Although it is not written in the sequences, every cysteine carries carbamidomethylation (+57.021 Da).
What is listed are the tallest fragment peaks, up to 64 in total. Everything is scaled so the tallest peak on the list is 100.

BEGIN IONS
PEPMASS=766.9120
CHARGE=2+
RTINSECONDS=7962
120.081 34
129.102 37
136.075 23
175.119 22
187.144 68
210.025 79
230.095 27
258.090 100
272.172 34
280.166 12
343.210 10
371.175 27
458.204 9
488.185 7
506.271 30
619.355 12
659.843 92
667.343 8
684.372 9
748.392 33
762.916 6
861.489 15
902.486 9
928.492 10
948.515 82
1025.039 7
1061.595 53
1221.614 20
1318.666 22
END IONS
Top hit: TLPCISLEIYAPR (near certain, 99%)
PTMs: only the fixed ones; Molecular formula: C69H113N17O20S; Mass error: +1.7 ppm; Matched intensity: 76%; Bond coverage: 11 of 12; Precursor neutral mass: 1531.809 Da; Residues the ladder does not order: T1-L2
Peak identities:
175.119  y1
272.172  y2
343.210  y3
506.271  y4
619.355  y5
748.392  y6
861.489  y7
948.515  y8
1061.595  y9
1221.614  y10
1318.666  y11
659.843  y11²⁺
187.144  a2
230.095  internal PC-CO
258.090  internal PC
371.175  internal LPC
458.204  internal PCIS
136.075  imm Y

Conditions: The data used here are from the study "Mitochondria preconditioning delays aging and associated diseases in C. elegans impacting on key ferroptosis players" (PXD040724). Biological source: Caenorhabditis elegans. About 4000 worms per sample lysed with a TissueLyser II, in-solution tryptic digestion, micro-SPE clean-up, LC-MS/MS on a Q Exactive. The proteins had been digested by trypsin. MS instrument: Q Exactive.